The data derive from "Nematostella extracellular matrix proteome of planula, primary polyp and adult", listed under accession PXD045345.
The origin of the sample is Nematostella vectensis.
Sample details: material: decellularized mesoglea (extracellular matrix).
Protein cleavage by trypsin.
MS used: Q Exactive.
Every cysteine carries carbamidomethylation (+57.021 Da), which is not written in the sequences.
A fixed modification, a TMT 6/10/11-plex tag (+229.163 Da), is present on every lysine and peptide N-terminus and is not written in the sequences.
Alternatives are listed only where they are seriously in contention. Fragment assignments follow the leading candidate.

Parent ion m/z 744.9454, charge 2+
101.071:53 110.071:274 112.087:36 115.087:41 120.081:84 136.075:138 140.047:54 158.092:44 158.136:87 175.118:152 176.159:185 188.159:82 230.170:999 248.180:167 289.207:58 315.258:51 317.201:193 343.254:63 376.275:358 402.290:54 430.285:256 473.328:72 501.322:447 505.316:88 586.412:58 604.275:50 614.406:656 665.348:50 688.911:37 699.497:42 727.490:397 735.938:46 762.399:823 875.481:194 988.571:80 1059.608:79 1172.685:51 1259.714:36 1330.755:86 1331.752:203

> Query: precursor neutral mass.
1487.876 Da, where the mass equals 2 times (m/z − 1.00728).

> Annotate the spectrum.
[(376.275, "y1+"), (505.316, "y2+"), (665.348, "y3+"), (762.399, "y4+"), (875.481, "y5+"), (988.571, "y6+"), (1059.608, "y7+"), (1172.685, "y8+"), (317.201, "b1+"), (430.285, "b2+"), (501.322, "b3+"), (614.406, "b4+"), (727.490, "b5+"), (289.207, "a1+"), (402.290, "a2+"), (473.328, "a3+"), (586.412, "a4+"), (699.497, "a5+"), (735.938, "p-H2O++"), (230.170, "tag ion")]

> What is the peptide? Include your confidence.
#1 SLALLPCEK 0.99

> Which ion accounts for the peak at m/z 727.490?
m/z 727.490 corresponds to b5+, i.e. the first 5 residues (SLALL), charge 1+.

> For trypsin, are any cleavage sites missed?
Missed cleavages: none.

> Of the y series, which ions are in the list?
y1, y2, y3, y4, y5, y6, y7 and y8.